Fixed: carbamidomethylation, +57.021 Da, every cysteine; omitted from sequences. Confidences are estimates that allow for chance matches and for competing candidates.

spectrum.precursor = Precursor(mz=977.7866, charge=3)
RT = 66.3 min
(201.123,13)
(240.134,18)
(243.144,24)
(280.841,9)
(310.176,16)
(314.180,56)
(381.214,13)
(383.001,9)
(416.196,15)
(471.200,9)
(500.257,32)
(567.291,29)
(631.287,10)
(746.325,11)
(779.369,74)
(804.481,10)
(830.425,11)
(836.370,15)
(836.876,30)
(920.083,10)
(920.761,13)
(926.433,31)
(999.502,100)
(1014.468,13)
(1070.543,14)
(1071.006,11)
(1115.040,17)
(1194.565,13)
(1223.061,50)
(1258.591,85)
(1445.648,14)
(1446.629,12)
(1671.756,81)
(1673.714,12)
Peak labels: internal SI (201.123), y2 (310.176), internal K[GG]A (314.180), y3 (381.214), b2 (416.196), y4 (567.291), y6 (779.369), y15 2+ (836.370), y7 (926.433), y18 2+ (1014.468), y19 2+ (1071.006), y21 2+ (1194.565), y22 2+ (1223.061), y23 2+ (1258.591), y13 (1445.648), y15 (1671.756)
ID: [Acetyl]-MK[GG]AGCSIVEKPEGGGGYQFPDWAYK
Est. probability: 99%
Could also be: none found
PTMs: acetylation on the N-terminus and a diglycine remnant of ubiquitin on K2
Elemental formula: C131H191N33O40S2
Calculated monoisotopic mass: 2930.3368 Da
Intensity explained: 60%
Organism: Mus musculus
Measured neutral mass: 2930.338 Da
Stretches of unproven order: M1-K2, C5-S6, V8-K10, P11-E12, G13-Q18, P20-D21, Y24-K25

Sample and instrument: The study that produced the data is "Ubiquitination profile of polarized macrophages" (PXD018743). The origin of the sample is Mus musculus. Experimental condition: material: macrophages; treatment: lipopolysaccharide; extract: K-ε-GG ubiquitin remnant peptide enrichment. Enzymatic digestion was performed using trypsin. Fragmentation by HCD; spectra measured on Q Exactive.